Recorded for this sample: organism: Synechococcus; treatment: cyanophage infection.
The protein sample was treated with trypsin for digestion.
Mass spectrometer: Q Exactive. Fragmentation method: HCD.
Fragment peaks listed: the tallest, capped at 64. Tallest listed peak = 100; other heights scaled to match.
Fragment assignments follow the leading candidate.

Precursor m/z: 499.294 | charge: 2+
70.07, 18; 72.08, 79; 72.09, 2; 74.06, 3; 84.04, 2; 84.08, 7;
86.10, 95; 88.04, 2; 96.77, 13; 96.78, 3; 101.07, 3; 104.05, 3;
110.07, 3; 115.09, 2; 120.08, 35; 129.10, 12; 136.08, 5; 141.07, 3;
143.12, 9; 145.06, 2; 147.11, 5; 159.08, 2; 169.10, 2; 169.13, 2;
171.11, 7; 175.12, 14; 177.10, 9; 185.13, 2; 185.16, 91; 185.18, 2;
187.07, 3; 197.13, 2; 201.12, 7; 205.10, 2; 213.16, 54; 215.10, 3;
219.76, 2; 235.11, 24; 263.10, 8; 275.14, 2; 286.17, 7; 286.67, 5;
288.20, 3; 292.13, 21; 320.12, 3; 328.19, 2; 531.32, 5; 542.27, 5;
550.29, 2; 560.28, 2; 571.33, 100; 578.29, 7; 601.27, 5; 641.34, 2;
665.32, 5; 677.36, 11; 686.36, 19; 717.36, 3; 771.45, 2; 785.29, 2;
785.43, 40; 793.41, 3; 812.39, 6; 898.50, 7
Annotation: y(1) at 175.12, y(2) at 288.20, y(4) at 571.33, y(4)++ at 286.17, y(5) at 686.36, y(6) at 785.43, y(7) at 898.50, b(2) at 213.16, a(2) at 185.16, int(VD) at 215.10, int(LVD) at 328.19, imm(P) at 70.07, imm(V) at 72.08, imm(L/I) at 86.10, imm(D) at 88.04
Best match: VLVDPWLR
Match confidence: 0.99
Formula: C48H76N12O11
Intensity explained: 66%
Stretches of unproven order: P5-W6